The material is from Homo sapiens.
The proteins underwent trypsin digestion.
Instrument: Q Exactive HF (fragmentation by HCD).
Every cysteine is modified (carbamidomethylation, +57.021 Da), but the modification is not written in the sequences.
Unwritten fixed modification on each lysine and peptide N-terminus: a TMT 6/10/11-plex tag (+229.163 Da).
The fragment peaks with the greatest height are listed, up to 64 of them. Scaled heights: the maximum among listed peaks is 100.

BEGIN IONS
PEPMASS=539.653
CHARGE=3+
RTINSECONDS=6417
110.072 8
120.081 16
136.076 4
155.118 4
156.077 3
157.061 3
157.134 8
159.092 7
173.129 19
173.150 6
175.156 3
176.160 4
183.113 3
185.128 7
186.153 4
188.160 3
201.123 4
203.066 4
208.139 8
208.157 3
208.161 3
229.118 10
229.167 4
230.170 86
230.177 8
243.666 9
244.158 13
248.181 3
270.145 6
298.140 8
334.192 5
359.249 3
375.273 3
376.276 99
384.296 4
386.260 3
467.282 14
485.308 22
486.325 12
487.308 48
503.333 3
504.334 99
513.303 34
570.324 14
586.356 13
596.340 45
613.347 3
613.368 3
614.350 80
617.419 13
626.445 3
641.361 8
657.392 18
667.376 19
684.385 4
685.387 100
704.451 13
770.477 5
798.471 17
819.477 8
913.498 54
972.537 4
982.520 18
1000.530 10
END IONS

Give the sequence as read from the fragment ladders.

The neutral mass of the precursor (m/z 539.653, 3+) is 1615.937 Da.

Take water plus a proton (19.018) as the start and read the y series from the C-terminus:
y1 376.276: +357.258 = K(+229.16)
y2 504.334: +128.058 = Q
y3 617.419: +113.085 = L/I
y4 704.451: +87.032 = S
y5 819.477: +115.026 = D
End of the y ladder to MH+: 797.47 = an unread stretch

b series from the N-terminal end, starting value H+ (1.007):
b2 513.303: +512.296 = a gap (could be P + W, after taking off the terminal +229.16, in either order)
b3 614.350: +101.047 = T
b4 685.387: +71.037 = A
b5 798.471: +113.084 = L/I
b6 913.498: +115.027 = D
b7 1000.530: +87.032 = S
Beyond the last b ion, up to the whole peptide (MH+, less water): 598.40 = an unread stretch

The steps fix <gap 512.296>TALDSLQK, where a mass stands for residues that they leave open. L stands for leucine or isoleucine, which have the same mass.

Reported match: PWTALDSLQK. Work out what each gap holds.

(tmt)-PW accounts for the 512.296 gap (calc. 512.295).
Calculated mass 1615.934 Da; observed 1615.937 Da.

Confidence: 0.99
Annotated peaks:
| m/z | ion |
|---|---|
| 376.276 | y(1) +K |
| 504.334 | y(2) +Q |
| 617.419 | y(3) +L |
| 704.451 | y(4) +S |
| 819.477 | y(5) +D |
| 513.303 | b(2) +PW |
| 614.350 | b(3) +T |
| 685.387 | b(4) +A |
| 798.471 | b(5) +L |
| 913.498 | b(6) +D |
| 1000.530 | b(7) +S |
| 359.249 | y(1)-17 |
| 486.325 | y(2)-18 |
| 487.308 | y(2)-17 |
| 244.158 | y(2)-17(2+) |
| 596.340 | b(3)-18 |
| 667.376 | b(4)-18 |
| 982.520 | b(7)-18 |
| 485.308 | a(2) |
| 586.356 | a(3) |
| 657.392 | a(4) |
| 770.477 | a(5) |
| 972.537 | a(7) |
| 157.134 | internal AL-28 |
| 173.129 | internal SL-28 |
| 183.113 | internal SL-18 |
| 185.128 | internal AL |
| 201.123 | internal SL |
| 203.066 | internal DS |
| 229.118 | internal LD |
| 159.092 | imm W |
| 230.170 | tag ion |